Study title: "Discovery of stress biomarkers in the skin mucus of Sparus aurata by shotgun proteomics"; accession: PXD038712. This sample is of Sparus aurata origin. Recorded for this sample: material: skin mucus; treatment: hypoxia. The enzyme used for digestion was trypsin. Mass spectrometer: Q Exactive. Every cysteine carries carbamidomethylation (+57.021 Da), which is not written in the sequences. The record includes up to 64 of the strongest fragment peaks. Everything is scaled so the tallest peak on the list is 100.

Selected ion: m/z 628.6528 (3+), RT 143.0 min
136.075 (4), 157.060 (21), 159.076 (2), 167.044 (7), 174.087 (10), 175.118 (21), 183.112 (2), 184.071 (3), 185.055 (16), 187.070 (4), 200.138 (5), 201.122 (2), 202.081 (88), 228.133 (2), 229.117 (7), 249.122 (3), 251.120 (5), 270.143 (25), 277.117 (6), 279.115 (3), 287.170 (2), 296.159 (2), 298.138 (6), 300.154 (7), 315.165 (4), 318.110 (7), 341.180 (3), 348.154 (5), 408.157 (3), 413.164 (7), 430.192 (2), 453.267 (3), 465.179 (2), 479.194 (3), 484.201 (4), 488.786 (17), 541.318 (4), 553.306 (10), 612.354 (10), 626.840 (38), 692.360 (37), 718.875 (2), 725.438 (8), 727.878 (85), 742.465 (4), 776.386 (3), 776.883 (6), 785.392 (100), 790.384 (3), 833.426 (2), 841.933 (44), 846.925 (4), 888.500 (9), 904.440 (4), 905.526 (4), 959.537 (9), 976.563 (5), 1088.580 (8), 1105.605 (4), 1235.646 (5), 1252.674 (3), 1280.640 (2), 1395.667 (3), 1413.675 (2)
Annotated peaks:
175.118 y1+
742.465 y6+
905.526 y7+
453.267 y7++
976.563 y8+
488.786 y8++
1105.605 y9+
553.306 y9++
1252.674 y10+
626.840 y10++
692.360 y11++
727.878 y12++
785.392 y13++
841.933 y14++
202.081 b2+
315.165 b3+
430.192 b4+
541.318 y4-NH3+
612.354 y5-NH3+
725.438 y6-NH3+
888.500 y7-NH3+
959.537 y8-NH3+
1088.580 y9-NH3+
1235.646 y10-NH3+
718.875 y12-H2O++
776.386 y13-H2O++
776.883 y13-NH3++
833.426 y14-NH3++
184.071 b2-H2O+
185.055 b2-NH3+
298.138 b3-NH3+
413.164 b4-NH3+
484.201 b5-NH3+
174.087 a2+
287.170 a3+
159.076 int. DA-CO
187.070 int. DA
200.138 int. NI-CO
201.122 int. ID-CO
228.133 int. NI
229.117 int. ID
249.122 int. FE-CO
251.120 int. MF-CO
277.117 int. FE
279.115 int. MF
300.154 int. IDA
318.110 int. DAM
348.154 int. FEA
408.157 int. MFE
465.179 int. DAMF
479.194 int. AMFE
136.075 immonium Y
Peptide matches: {"SNIDAMFEAYIANLRR": 0.99}
Modified residues: none
Mass error: +0.3 ppm
Matched intensity: 89%
Bond coverage: 10 of 15
From protein: Keratin 5 (LOC115584555, A0A671UA90)
Position in protein: 201-216
Species: Sparus aurata
Observed mass: 1882.937 Da
Residues the ladder does not order: S1-N2, I11-R15